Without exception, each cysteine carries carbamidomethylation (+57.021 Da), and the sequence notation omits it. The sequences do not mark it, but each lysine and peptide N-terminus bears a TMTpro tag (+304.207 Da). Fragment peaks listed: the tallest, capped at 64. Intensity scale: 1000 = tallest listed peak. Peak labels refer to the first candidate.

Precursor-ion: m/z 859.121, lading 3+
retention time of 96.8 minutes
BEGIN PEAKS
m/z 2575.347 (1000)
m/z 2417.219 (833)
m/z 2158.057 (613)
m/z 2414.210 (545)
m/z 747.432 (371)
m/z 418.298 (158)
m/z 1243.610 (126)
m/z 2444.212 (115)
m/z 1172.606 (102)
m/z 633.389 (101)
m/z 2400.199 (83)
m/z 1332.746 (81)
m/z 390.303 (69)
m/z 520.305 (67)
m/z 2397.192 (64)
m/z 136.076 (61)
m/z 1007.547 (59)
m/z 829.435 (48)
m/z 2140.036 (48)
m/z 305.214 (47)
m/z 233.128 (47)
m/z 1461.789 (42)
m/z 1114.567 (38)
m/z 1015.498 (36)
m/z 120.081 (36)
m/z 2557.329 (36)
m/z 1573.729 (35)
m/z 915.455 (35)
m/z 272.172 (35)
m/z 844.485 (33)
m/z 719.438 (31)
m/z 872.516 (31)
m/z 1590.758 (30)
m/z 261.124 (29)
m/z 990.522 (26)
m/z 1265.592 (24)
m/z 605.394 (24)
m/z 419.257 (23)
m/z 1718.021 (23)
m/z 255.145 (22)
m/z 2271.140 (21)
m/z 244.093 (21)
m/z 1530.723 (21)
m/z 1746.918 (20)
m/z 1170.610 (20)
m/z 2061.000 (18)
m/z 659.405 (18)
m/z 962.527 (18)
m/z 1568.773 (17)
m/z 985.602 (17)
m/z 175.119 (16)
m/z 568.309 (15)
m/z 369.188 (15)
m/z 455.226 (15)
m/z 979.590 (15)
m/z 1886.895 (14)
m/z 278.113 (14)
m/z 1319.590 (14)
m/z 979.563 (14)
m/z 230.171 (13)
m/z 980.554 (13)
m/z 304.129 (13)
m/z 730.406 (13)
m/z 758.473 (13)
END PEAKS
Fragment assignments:
mz,ion
175.119,y1
255.145,y2-NH3
272.172,y2
305.214,tag ion
369.188,y3-NH3
390.303,a1
418.298,b1
455.226,internal-PGSVN
568.309,internal-PGSVNI
659.405,b4
758.473,b5
829.435,y7
872.516,b6
985.602,b7
1015.498,y9
1114.567,y10
1243.610,y11
1332.746,b10
1461.789,b11
1573.729,y14-NH3
1590.758,y14
1746.918,b14
2061.000,y19
2140.036,y20-H2O
2158.057,y20
2575.347,prec
Possible sequences:
* IPGSVNIPLDEVGEALQMNPR + a sodium ion in place of a proton (+21.982 Da) (site open) - very likely, 90%
Protein match: Thiosulfate sulfurtransferase like domain containing 3 (Tstd3, A0ABK0LHM8)
Location: 74-94
Measured neutral mass: 2574.341 Da

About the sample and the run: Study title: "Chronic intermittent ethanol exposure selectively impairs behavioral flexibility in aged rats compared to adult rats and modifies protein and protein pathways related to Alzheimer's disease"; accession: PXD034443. In terms of species, the sample is from Rattus norvegicus. Sample details: material: hippocampus; time: aged (70 weeks old at start); tmt mix: ethanol gavage and water gavage rats; fraction: 4. Proteolytic enzyme: trypsin. The peptides were measured on Q Exactive HF.